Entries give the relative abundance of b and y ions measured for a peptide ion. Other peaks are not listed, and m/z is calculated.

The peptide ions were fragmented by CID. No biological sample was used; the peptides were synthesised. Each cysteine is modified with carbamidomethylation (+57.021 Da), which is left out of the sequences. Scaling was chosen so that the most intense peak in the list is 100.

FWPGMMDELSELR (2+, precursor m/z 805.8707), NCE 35
639.297 100 "y11++"
1277.586 21 "y11"
334.155 5 "b2"
504.278 2 "y4"
732.336 2 "y12++"
746.404 2 "y6"
861.431 2 "y7"
992.472 2 "y8"
1180.534 2 "y10"
1107.464 1 "b9"

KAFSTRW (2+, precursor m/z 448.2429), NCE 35
767.383 100 "y6"
696.346 84 "y5"
549.278 28 "y4"
346.198 19 "b6++"
434.240 9 "b4"
200.139 7 "b2"
462.246 6 "y3"
347.208 5 "b3"
205.097 4 "y1"
691.389 4 "b6"
361.198 3 "y2"
348.677 2 "y5++"
384.195 2 "y6++"

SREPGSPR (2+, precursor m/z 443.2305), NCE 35
513.278 100 "y5"
373.183 37 "b3"
614.289 35 "b6"
642.321 30 "y6"
416.225 23 "y4"
244.140 16 "b2"
175.119 14 "y1"
272.172 12 "y2"
527.257 11 "b5"
356.175 10 "b7++"
399.714 9 "y7++"
711.342 9 "b7"
359.204 5 "y3"
257.143 4 "y5++"
307.648 4 "b6++"
470.236 3 "b4"
264.132 1 "b5++"

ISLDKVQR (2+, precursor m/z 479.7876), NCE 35
423.246 100 "y7++"
379.730 47 "y6++"
645.368 33 "y5"
530.341 29 "y4"
758.452 23 "y6"
402.246 21 "y3"
429.234 12 "b4"
201.123 9 "b2"
303.178 9 "y2"
845.484 9 "y7"
175.119 6 "y1"
265.674 5 "y4++"
323.188 5 "y5++"
784.456 5 "b7"
656.398 4 "b6"
557.329 2 "b5"
314.207 1 "b3"

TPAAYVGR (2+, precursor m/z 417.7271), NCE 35
367.203 100 "y7++"
636.346 66 "y6"
494.272 55 "y4"
565.309 40 "y5"
199.108 21 "b2"
270.145 18 "b3"
331.209 18 "y3"
341.182 18 "b4"
232.140 7 "y2"
318.677 5 "y6++"
504.245 5 "b5"
247.640 3 "y4++"
603.314 3 "b6"
733.399 3 "y7"
175.119 2 "y1"

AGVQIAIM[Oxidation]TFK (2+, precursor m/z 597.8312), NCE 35
726.385 100 "y6"
839.470 58 "y7"
655.348 40 "y5"
469.277 33 "b5"
542.264 29 "y4"
484.268 25 "y8++"
540.314 24 "b6"
533.802 20 "y9++"
967.528 16 "y8"
356.193 15 "b4"
395.229 15 "y3"
653.398 14 "b7"
228.134 11 "b3"
800.433 10 "b8"
1066.597 10 "y9"
294.181 5 "y2"
901.481 5 "b9"
1048.550 5 "b10"
562.313 4 "y10++"
328.178 2 "y5++"
363.696 1 "y6++"
420.238 1 "y7++"

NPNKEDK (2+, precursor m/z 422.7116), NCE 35
365.690 100 "y6++"
262.140 60 "y2"
583.283 47 "b5"
698.310 35 "b6"
147.113 18 "y1"
317.164 13 "y5++"
633.320 13 "y5"
730.373 13 "y6"
391.182 12 "y3"
519.277 10 "y4"
454.241 7 "b4"
212.103 6 "b2"
292.145 5 "b5++"
326.146 5 "b3"
227.624 4 "b4++"
260.142 2 "y4++"
349.659 2 "b6++"

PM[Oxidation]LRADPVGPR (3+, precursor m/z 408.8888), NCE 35
350.676 100 "b6++"
525.314 48 "y5"
490.785 8 "y9++"
329.193 4 "y3"
564.303 4 "y10++"
263.161 3 "y5++"
245.095 2 "b2"
434.243 2 "y8++"
399.202 1 "b7++"
448.737 1 "b8++"
700.345 1 "b6"